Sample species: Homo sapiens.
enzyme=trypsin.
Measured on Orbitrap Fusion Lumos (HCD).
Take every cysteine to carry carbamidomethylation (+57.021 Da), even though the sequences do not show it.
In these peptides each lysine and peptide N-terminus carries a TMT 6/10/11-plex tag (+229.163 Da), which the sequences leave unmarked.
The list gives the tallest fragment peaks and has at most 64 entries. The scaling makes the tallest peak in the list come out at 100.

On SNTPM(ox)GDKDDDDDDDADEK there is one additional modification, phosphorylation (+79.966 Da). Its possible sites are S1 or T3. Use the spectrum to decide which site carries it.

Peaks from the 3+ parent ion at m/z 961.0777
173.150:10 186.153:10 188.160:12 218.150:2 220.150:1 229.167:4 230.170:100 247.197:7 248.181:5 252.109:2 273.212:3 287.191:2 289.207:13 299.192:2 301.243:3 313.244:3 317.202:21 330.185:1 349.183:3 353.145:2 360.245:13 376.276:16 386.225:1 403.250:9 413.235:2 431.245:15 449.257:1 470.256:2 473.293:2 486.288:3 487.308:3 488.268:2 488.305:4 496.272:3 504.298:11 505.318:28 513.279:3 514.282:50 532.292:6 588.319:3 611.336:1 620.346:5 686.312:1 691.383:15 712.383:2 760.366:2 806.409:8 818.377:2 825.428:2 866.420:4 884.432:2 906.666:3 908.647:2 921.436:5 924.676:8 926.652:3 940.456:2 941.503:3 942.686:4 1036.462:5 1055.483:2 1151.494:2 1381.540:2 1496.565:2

The residue carrying it is T3: SNT(ph)PM(ox)GDKDDDDDDDADEK. With the modification on T3 there is a fit to b1 at 317.202 and b2 at 431.245; with it on S1 there is not.

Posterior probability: 0.99
Interpreted peaks: intact tag (230.170), a1 (289.207), b1 (317.202), y1 (376.276), a2 (403.250), b2-H2O (413.235), b2 (431.245), int. DK (473.293), y2-H2O (487.308), y2 (505.318), b3-H3PO4 (514.282), int. DKD (588.319), b4-H3PO4 (611.336), y3 (620.346), y4 (691.383), y5 (806.409), y6 (921.436), y7 (1036.462), y8 (1151.494), y10 (1381.540), y11 (1496.565)